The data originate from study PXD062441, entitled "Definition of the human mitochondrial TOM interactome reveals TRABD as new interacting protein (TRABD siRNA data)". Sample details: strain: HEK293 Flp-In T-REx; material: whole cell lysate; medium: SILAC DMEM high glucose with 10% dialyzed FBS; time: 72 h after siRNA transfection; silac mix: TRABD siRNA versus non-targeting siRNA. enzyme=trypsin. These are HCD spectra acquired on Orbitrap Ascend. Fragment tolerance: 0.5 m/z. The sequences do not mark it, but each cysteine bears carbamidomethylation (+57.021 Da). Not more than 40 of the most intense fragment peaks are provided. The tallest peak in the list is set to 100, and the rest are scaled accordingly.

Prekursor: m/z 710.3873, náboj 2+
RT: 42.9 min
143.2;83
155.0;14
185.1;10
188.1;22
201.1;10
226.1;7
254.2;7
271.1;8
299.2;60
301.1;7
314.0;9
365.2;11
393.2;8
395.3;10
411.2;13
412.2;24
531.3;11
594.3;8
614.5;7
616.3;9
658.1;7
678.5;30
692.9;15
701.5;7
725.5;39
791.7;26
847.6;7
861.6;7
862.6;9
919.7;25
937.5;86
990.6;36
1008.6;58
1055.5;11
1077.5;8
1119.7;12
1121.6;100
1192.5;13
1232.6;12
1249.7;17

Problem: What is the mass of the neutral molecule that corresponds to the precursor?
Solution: Mass (neutral) 1418.760 Da, computed as (m/z − 1.00728) × 2.

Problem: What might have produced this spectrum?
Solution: GNEEAQIFR[+10.0083]PLK[+8.0142]
Probability: 99%

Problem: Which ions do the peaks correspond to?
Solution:
990.6	y8
678.5	y5
791.7	y6
919.7	y7
412.2	b4-H2O
155.0	b2-NH3 or y1
1119.7	y9
365.2	y3
531.3	y4
1055.5	b9
701.5	prec-H2O++
301.1	b3
861.6	a8